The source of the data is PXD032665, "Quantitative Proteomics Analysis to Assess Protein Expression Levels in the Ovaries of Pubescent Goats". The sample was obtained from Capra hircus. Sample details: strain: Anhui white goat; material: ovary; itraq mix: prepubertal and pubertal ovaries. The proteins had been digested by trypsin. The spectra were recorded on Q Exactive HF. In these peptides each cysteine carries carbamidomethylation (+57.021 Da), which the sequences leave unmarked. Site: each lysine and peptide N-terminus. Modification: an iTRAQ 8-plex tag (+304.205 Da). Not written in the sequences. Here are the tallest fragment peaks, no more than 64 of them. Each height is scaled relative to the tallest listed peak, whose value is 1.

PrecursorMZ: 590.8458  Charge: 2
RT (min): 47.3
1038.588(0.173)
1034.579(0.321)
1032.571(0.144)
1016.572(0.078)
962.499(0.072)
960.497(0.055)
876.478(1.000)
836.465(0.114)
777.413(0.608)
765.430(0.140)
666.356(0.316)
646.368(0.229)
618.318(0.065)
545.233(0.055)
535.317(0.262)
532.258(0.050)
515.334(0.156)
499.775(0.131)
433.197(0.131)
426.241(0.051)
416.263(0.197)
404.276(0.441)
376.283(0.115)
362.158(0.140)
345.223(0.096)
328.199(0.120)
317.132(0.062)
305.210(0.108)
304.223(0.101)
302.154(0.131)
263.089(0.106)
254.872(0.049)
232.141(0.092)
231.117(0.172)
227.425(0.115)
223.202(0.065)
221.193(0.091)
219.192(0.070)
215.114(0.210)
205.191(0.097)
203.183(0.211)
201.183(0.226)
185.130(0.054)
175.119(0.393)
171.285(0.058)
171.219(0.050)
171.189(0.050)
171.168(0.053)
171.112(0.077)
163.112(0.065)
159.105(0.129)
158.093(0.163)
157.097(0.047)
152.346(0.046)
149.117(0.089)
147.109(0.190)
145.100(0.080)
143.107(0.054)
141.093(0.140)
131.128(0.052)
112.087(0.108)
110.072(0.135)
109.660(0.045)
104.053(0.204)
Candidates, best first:
- VMMVALGR, almost certain, 99%
Mods: only the fixed ones; Elemental formula: C44[13C]7H93N14[15N]O12S2; Calculated mass: 1179.6775 Da; Precursor error: -0.4 ppm; Stretches of unproven order: none
Fragment annotation: {"104.053": "immonium M", "112.087": "immonium R-NH3", "158.093": "y(1)-NH3", "171.112": "VA internal", "175.119": "y(1)", "185.130": "AL internal", "215.114": "y(2)-NH3", "231.117": "MV internal", "232.141": "y(2)", "263.089": "MM internal", "302.154": "MVA internal", "305.210": "intact tag", "328.199": "y(3)-NH3", "345.223": "y(3)", "362.158": "MMV internal", "376.283": "a(1)", "404.276": "b(1)", "416.263": "y(4)", "515.334": "y(5)", "535.317": "b(2)", "646.368": "y(6)", "666.356": "b(3)", "765.430": "b(4)", "777.413": "y(7)", "836.465": "b(5)"}